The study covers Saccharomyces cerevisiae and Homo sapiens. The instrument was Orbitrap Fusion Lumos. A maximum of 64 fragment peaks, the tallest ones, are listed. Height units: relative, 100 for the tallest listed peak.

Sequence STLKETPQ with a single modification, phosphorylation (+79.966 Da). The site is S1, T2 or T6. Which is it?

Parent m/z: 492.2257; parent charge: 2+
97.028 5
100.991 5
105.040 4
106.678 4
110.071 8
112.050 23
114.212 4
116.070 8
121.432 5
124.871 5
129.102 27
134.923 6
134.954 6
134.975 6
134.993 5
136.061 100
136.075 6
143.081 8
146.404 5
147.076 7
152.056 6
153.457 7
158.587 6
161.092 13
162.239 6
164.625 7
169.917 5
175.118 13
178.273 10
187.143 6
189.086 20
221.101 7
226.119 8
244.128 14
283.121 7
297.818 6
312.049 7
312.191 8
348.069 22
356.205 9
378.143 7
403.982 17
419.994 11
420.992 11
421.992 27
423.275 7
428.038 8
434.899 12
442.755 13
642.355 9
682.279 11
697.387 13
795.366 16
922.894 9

With the modification on T6 there is a fit to b2 at 189.086, y5 at 682.279 and y6 at 795.366; with it on T2 there is not. Ion(s) b2 at 189.086, y5 at 682.279 and y6 at 795.366: match for T6, no match for S1. The peptide is STLKET(+79.97)PQ, with the modification on T6.

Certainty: confident
Assignments:
147.076  y1
161.092  a2
189.086  b2
226.119  y2-H2O
244.128  y2
682.279  y5
697.387  y6-H3PO4
795.366  y6